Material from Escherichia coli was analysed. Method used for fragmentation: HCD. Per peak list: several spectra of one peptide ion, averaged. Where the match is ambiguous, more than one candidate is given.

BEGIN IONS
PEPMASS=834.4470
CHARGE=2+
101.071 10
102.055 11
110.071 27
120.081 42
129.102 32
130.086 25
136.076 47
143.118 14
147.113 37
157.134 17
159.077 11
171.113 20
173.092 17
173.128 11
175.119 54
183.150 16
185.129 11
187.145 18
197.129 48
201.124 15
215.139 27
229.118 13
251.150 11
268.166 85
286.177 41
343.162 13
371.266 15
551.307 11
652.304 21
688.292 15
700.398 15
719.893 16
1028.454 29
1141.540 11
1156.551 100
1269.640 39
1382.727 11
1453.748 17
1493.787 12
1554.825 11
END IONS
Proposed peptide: ITAILPVTEFEEGVK and a sodium ion in place of a proton (+21.982 Da), position not fixed by the fragments - 90%
Peak identities: 102.055: E immonium | 120.081: F immonium | 129.102: y1-H2O | 130.086: y1-NH3 | 147.113: y1 | 157.134: AI-CO internal | 173.092: TA internal | 173.128: VT-CO internal | 185.129: AI internal | 187.145: a2 | 197.129: b2-H2O | 201.124: VT internal | 215.139: b2 | 268.166: b3-H2O | 286.177: b3 | 1156.551: y10 | 1269.640: y11 | 1382.727: y12 | 1453.748: y13